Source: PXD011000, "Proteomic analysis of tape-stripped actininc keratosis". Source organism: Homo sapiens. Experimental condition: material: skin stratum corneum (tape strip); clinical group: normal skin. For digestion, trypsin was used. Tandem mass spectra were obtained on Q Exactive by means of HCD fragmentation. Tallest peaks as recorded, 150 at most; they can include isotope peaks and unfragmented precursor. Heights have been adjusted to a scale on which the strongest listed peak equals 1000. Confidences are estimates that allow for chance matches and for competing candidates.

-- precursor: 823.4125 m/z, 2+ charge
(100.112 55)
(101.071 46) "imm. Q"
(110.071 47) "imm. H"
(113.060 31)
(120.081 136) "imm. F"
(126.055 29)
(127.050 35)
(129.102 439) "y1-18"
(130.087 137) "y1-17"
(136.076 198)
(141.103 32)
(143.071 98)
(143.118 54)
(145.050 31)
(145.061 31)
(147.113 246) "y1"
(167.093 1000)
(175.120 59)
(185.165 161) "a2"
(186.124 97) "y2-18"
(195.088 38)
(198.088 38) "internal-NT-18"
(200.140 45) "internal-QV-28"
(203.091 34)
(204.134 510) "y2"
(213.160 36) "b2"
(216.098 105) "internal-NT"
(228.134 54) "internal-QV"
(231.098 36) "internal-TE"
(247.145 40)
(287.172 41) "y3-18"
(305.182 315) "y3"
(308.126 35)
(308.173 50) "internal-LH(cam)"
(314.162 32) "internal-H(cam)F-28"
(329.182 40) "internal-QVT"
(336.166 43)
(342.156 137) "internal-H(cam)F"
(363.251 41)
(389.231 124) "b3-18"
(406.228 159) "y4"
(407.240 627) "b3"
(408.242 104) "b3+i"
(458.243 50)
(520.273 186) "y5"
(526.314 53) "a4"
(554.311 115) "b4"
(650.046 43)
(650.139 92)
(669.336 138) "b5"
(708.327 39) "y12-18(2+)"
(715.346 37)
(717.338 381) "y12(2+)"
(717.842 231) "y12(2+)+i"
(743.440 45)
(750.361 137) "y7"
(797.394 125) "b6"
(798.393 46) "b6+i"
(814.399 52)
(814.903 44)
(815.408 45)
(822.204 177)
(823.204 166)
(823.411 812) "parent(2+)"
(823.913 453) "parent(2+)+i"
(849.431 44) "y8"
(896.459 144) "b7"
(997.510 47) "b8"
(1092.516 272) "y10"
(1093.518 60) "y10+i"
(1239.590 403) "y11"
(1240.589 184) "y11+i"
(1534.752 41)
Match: VLH(cam)FDQVTENTTGK
How sure: fairly confident
PTMs: carbamidomethylation on H3; Molecular formula: C71H112N20O25; Theoretical neutral mass: 1644.8107 Da; Mass error: -0.2 ppm; Share of listed intensity explained: 74%; Observed mass: 1644.810 Da